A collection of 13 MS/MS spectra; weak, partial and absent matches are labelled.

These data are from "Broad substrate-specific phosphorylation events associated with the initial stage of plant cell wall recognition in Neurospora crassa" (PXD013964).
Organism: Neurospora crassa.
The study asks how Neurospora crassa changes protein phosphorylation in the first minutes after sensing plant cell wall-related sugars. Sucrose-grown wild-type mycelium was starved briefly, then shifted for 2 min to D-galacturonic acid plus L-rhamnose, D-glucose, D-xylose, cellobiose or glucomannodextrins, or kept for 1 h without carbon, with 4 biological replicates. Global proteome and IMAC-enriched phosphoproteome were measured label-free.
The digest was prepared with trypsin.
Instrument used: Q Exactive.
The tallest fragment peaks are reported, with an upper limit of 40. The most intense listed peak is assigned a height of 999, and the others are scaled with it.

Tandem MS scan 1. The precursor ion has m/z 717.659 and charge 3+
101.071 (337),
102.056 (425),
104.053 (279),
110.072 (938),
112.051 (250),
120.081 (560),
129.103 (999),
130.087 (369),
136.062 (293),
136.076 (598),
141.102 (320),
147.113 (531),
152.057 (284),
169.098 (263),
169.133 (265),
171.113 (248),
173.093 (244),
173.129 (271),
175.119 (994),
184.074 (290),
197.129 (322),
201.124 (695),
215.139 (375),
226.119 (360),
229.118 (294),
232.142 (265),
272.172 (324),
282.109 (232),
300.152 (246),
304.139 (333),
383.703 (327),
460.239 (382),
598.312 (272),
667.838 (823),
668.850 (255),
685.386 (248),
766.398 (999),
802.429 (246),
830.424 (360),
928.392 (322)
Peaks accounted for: y1 +R 175.119 | y5 598.312 | y7 +PA 766.398 | y7(2+) 383.703 | b7 928.392 | imm. Q 101.071 | imm. H 110.072 | imm. Y 136.076
Putative peptide: RLSNDY(ph)VPSDSAPATGQHR [30%]; else RLS(ph)NDYVPSDSAPATGQHR [30%]
Same sequence; the site is what is uncertain.

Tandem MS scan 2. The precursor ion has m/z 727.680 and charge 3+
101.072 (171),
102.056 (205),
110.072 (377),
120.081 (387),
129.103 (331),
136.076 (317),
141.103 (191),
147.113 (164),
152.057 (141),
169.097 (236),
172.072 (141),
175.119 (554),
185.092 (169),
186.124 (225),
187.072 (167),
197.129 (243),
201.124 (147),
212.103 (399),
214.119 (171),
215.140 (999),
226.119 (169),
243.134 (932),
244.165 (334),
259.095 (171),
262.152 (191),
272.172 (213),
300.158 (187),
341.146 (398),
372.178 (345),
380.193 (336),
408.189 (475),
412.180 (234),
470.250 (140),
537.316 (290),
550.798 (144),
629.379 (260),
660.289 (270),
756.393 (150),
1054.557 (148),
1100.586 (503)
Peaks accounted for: y1 +R 175.119 | y5 629.379 | b2 +LE 243.134 | b3 +E 372.178 | y10-98 1100.586 | y10-98(2+) 550.798 | y14-98(2+) 756.393 | a2 215.140 | PNE internal 341.146 | PNEA internal 412.180 | imm. Q 101.072 | imm. E 102.056 | imm. F 120.081
Putative peptide: LEEISPNEAPFTGS(ph)PTQKR [70%]; else LEEISPNEAPFT(ph)GSPTQKR [15%]
Same sequence; the site is what is uncertain.
Source protein: Myosin type-2 heavy chain 2 (myo2, Q7SF97)
Location: 1653-1671

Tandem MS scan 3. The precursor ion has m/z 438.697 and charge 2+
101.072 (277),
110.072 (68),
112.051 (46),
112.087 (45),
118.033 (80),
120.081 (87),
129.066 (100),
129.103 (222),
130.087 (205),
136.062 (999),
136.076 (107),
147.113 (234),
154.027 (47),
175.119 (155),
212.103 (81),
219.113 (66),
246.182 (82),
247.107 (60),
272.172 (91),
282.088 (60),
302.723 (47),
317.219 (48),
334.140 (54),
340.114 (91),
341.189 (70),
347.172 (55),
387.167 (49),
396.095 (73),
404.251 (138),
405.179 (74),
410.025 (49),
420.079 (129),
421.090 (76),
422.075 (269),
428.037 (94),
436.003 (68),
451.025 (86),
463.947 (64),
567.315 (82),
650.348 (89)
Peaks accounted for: y1 +K 147.113 | y2 +V 246.182 | y3 +A 317.219 | y4 +S 404.251 | y5 +Y 567.315 | b2 +GA 129.066 | y1-18 129.103 | y1-17 130.087 | y6-98 650.348 | b3-98 212.103 | a2 101.072 | a3 282.088 | imm. Y 136.076
Putative peptide: GAT(ph)YSAVK [99%]
Modified residues: phosphorylation on T3
Formula: C35H58N9O15P
Theoretical neutral mass: 875.3790 Da
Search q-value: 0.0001
Source protein: Calcium channel YVC1-like C-terminal transmembrane domain-containing protein (NCU06601, Q7S9R4)
Location: 614-621

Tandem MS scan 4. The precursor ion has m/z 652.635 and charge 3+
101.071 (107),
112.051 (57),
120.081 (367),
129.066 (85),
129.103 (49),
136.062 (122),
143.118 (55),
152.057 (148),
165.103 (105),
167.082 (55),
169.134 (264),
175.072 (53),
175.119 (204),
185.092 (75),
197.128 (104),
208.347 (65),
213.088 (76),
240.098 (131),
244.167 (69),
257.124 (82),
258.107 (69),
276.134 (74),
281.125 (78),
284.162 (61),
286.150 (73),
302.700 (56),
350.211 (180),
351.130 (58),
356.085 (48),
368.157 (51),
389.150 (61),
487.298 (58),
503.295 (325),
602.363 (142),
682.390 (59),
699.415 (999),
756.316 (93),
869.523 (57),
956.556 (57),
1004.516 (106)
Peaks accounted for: y1 +R 175.119 | y4 +SIQ 503.295 | y5 +V 602.363 | y6 +P 699.415 | y6(2+) 350.211 | y8 +GI 869.523 | y9 +S 956.556 | b2 +SS 175.072 | b3 +T(ph) 356.085 | y2-17 286.150 | y6-17 682.390 | b3-98 258.107 | b4-98 389.150 | PV-28 internal 169.134 | PV internal 197.128 | QQ internal 257.124 | PVS internal 284.162 | imm. Q 101.071
Putative peptide: SST(ph)MEQQQSGIPVSIQR [65%]; else SS(ph)TMEQQQSGIPVSIQR [15%]; else S(ph)STMEQQQSGIPVSIQR [15%]; else SSTMEQQQS(ph)GIPVSIQR [5%]
Same sequence; the site is what is uncertain.
Source protein: Protein kinase Yak1 (prk-2, Q7SBT7)
Location: 837-853

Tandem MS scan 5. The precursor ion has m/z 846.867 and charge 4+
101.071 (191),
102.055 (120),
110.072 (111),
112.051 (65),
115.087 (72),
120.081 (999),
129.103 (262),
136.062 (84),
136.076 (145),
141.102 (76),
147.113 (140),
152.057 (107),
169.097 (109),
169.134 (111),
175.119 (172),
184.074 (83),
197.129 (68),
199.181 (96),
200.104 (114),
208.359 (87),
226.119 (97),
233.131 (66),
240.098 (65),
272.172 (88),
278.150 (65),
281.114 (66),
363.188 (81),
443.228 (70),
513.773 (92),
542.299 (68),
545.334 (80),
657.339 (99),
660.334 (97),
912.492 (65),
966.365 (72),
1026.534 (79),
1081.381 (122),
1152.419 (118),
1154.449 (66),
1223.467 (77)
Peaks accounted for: y1 +K 147.113 | y3 +SE 363.188 | y9 1081.381 | y10 +A 1152.419 | y11 +A 1223.467 | y1-18 129.103 | b8-98 912.492 | b9-98 1026.534 | b9-98(2+) 513.773 | a2 199.181 | AQ internal 200.104 | imm. Q 101.071 | imm. E 102.055 | imm. F 120.081 | imm. Y 136.076
Putative peptide: LIRYPS(ph)AENLESSFFAQQAADDDDEESEK [90%]
Modified residues: phosphorylation on S6
Formula: C141H211N36O59P
Theoretical neutral mass: 3383.4355 Da
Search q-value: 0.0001
Source protein: Mannose-1-phosphate guanyltransferase (NCU05937, Q7S2E1)
Location: 227-255

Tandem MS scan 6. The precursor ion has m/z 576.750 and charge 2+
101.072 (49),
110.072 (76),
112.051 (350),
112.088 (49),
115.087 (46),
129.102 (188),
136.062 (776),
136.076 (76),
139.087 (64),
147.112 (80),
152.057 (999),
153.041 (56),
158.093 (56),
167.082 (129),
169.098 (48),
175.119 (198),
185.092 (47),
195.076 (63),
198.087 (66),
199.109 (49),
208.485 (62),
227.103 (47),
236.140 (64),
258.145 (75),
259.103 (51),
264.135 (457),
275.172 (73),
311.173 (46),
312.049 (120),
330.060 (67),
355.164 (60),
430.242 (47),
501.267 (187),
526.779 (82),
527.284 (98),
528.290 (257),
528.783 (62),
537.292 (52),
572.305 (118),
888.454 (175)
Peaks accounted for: y1 +K 147.112 | y2 +Q 275.172 | y4 +PE 501.267 | y5 +A 572.305 | y1-18 129.102 | y2-17 258.145 | imm. Q 101.072
Putative peptide: GDS(ph)QIAPEQK [90%]
Modified residues: phosphorylation on S3
Formula: C44H74N13O21P
Theoretical neutral mass: 1151.4860 Da
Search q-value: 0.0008
Source protein: Actin cytoskeleton-regulatory complex protein SLA1 (NCU02978, V5IRG8)
Location: 230-239

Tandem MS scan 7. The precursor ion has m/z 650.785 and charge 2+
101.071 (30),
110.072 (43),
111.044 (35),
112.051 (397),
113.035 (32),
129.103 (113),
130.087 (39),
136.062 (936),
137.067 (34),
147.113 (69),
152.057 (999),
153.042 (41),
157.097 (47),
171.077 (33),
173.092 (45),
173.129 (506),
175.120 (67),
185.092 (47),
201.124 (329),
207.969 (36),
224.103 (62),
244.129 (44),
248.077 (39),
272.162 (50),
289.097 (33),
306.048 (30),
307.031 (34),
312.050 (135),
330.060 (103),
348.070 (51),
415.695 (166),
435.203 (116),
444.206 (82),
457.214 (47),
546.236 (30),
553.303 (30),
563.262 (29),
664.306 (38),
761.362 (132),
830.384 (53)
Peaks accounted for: y1 +K 147.113 | y3 +C(cam)Q 435.203 | y4 +Q 563.262 | y5 +T 664.306 | y6 +P 761.362 | b2 +SL 201.124 | b3 +A 272.162 | y1-18 129.103 | y1-17 130.087 | y4-17 546.236 | y7-98 830.384 | y7-98(2+) 415.695 | a2 173.129 | imm. Q 101.071
Putative peptide: SLATS(ph)PTQC(cam)QK [98%]
Modified residues: phosphorylation on S5 and carbamidomethylation on C9
Formula: C49H86N15O22PS
Theoretical neutral mass: 1299.5530 Da
Source protein: Glutathione synthetase (NCU06191, U9WGH7)
Location: 430-440

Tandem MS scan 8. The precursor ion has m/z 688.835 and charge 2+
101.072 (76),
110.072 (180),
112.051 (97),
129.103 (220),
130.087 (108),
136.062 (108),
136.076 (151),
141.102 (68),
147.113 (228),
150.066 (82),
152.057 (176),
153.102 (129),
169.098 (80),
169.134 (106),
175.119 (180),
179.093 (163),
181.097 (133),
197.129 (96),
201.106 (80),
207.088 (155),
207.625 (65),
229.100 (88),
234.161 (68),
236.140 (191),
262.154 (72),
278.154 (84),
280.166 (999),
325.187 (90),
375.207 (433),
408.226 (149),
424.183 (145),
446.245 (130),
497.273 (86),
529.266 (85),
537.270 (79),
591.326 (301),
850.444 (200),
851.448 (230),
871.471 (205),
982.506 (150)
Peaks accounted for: y1 +K 147.113 | y2 +M 278.154 | y3 +P 375.207 | y4 +A 446.245 | y9 871.471 | y1-18 129.103 | y1-17 130.087 | y10-17 982.506 | b2-98 181.097 | b3-98 280.166 | b4-98 408.226 | AP-28 internal 141.102 | AP internal 169.098 | PV-28 internal 169.134 | PV internal 197.129 | PM-28 internal 201.106 | PM internal 229.100 | PVQ internal 325.187 | PTGGLA internal 497.273 | imm. Q 101.072
Putative peptide: T(ph)PVQPTGGLAPMK [99%]
Modified residues: phosphorylation on T1
Formula: C57H98N15O20PS
Theoretical neutral mass: 1375.6571 Da
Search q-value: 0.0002
Source protein: Pre-mRNA splicing factor (NCU01913, Q7SH93)
Location: 379-391

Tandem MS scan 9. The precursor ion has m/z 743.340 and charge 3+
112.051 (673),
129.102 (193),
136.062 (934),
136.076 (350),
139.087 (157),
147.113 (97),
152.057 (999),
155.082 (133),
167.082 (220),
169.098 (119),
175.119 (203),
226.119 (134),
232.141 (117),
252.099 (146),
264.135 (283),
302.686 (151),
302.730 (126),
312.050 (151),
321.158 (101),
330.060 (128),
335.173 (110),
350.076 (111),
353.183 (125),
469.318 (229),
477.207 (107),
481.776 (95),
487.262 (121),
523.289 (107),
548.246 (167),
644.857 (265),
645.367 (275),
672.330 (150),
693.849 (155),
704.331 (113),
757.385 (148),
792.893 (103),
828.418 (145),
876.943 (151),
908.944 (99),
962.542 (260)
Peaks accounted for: y1 +K 147.113 | y4 +PPK 469.318 | y9 962.542 | y9(2+) 481.776 | y1-18 129.102 | b3-98 350.076
Putative peptide: (ac)-S(ph)AS(ph)PAGAPPTGVAPNGPQPPKK [55%]

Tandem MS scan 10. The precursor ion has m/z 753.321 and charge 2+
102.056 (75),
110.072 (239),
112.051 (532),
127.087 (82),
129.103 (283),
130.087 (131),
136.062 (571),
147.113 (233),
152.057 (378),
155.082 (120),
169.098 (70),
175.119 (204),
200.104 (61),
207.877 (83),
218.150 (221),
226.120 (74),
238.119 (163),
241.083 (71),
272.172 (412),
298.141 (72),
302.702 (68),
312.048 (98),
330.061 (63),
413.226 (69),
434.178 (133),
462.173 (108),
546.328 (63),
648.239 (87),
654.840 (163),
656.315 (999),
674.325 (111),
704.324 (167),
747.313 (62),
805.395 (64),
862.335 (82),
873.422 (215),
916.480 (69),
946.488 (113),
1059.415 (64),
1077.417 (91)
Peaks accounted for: y1 +K 147.113 | y2 +A 218.150 | y6 546.328 | y10 946.488 | y1-18 129.103 | y1-17 130.087 | b5-98 462.173 | b7-98 648.239 | b8-98 747.313 | b9-98 862.335 | b12-98 1077.417 | parent-98(2+) 704.324 | imm. E 102.056 | imm. H 110.072
Putative peptide: (pyro)-QGSS(ph)HGEVDASGLAK [70%]; else (pyro)-QGS(ph)SHGEVDASGLAK [20%]
Same sequence; the site is what is uncertain.
Source protein: Uncharacterized protein (NCU06566, Q7S9H2)
Location: 224-238

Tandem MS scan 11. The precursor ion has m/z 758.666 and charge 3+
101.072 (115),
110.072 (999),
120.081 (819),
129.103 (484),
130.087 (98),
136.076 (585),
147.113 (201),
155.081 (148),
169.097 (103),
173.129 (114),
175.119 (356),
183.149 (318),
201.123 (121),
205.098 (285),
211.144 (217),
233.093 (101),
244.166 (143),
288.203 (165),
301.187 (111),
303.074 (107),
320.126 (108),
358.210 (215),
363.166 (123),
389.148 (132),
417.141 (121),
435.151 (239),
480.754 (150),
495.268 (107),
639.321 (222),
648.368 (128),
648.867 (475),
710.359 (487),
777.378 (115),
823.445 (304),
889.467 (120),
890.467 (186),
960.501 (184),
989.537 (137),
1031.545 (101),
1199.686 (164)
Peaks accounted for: y1 +K 147.113 | y2 +P 244.166 | y3 +G 301.187 | y4 +G 358.210 | y5 +H 495.268 | y7 +GS 639.321 | y8 +A 710.359 | y9 +L 823.445 | y10 +H 960.501 | y10(2+) 480.754 | y11 +A 1031.545 | y1-18 129.103 | y1-17 130.087 | b2-98 233.093 | b3-98 320.126 | b4-98 435.151 | a2 303.074 | GP internal 155.081 | imm. H 110.072 | imm. F 120.081 | imm. Y 136.076
Putative peptide: S(ph)YSDFYDIATAHLAGSHGGPK [75%]; else SYS(ph)DFYDIATAHLAGSHGGPK [15%]
Same sequence; the site is what is uncertain.
Source protein: Conserved oligomeric Golgi complex subunit 3 (NCU02268, Q7S598)
Location: 72-92

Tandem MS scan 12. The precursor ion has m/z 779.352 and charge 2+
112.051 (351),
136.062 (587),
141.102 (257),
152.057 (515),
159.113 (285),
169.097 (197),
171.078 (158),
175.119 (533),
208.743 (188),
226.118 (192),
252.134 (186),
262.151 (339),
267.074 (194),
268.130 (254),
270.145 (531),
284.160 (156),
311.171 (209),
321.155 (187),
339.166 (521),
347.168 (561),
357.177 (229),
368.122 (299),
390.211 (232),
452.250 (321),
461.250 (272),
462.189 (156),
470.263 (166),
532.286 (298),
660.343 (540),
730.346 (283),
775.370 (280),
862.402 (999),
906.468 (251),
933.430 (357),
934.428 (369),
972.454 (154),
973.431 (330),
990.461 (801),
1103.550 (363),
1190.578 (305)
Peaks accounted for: y1 +R 175.119 | y2 +S 262.151 | y3 +Q 390.211 | y4 +A 461.250 | y5 +A 532.286 | y6 +Q 660.343 | y7 +D 775.370 | y8 +S 862.402 | y9 +Q 990.461 | y10 +L 1103.550 | y11 +S 1190.578 | b2 +S(ph)V 267.074 | b3 +T 368.122 | y9-18 972.454 | y9-17 973.431 | b2-98 169.097 | b3-98 270.145 | b4-98 357.177 | b5-98 470.263
Putative peptide: S(ph)VTSLQSDQAAQSR [95%]
Modified residues: phosphorylation on S1
Formula: C58H101N20O28P
Theoretical neutral mass: 1556.6832 Da
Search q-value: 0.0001
Source protein: Calcium channel YVC1-like C-terminal transmembrane domain-containing protein (NCU06601, Q7S9R4)
Location: 650-663

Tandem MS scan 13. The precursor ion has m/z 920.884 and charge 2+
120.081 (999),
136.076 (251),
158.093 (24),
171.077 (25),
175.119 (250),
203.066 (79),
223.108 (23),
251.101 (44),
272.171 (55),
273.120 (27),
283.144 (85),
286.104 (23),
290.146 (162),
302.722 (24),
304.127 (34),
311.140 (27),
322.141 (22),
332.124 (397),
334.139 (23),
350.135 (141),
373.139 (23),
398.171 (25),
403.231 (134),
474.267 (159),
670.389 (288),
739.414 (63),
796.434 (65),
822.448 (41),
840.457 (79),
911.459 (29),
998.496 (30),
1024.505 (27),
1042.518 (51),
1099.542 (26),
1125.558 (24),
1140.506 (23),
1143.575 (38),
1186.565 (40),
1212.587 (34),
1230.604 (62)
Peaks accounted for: y1 +R 175.119 | y2 +D 290.146 | y3 +I 403.231 | y4 +A 474.267 | y6 +PV 670.389 | b2 +DS 203.066 | b3 +F 350.135 | y1-17 158.093 | y2-17 273.120 | y7-98 739.414 | y8-98 840.457 | y10-98 1042.518 | y11-98 1143.575 | y12-98 1230.604 | b3-18 332.124 | a3 322.141 | YS-28 internal 223.108 | YS internal 251.101 | FY-28 internal 283.144 | FY internal 311.140 | SFY internal 398.171 | imm. F 120.081 | imm. Y 136.076
Putative peptide: DSFYSTSDTS(ph)PVAIDR [95%]
Modified residues: phosphorylation on S10
Formula: C75H114N19O33P
Theoretical neutral mass: 1839.7564 Da
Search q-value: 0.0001
Source protein: Inheritance of peroxisomes protein 1 (NCU02359, Q7S4W7)
Location: 346-361